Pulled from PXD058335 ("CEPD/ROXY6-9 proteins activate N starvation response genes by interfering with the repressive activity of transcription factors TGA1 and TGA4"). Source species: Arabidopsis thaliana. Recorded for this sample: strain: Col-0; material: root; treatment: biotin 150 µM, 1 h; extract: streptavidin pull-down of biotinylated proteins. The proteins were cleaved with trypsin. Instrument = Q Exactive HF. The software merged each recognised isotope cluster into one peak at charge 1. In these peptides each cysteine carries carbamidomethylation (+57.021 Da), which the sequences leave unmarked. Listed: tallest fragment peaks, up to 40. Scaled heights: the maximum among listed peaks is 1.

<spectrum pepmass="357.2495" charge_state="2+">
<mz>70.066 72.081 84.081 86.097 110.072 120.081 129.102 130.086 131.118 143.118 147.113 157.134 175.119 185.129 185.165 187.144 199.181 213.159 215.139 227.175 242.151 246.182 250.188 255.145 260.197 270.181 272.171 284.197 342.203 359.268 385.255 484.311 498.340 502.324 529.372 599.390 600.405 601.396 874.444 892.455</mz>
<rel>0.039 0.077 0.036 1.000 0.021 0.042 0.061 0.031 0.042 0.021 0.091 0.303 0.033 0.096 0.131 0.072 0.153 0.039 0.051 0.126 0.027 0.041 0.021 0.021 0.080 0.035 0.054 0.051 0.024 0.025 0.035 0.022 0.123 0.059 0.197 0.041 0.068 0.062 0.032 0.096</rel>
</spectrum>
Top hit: LAGLVLK
P(correct): 0.90
Alternative assignments: ALGLIVK [0.05]
Modified residues: none; Molecular formula: C34H64N8O8; Calculated mass: 712.4847 Da; Precursor mass error: -0.4 ppm; Explained intensity: 64%; Backbone bonds with an ion: 6 of 6; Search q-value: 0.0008; Source protein: Importin subunit beta-1 (KPNB1, Q9FJD4); Location: 58-64; Neutral mass: 712.484 Da
Peak annotations for the first candidate:
147.113	y1
260.197	y2
359.268	y3
529.372	y5
600.405	y6
185.129	b2
242.151	b3
129.102	y1-H2O
130.086	y1-NH3
157.134	a2
185.165	int. LV-CO
213.159	int. LV
270.181	int. GLV
72.081	imm V
84.081	imm K-NH3
86.097	imm L/I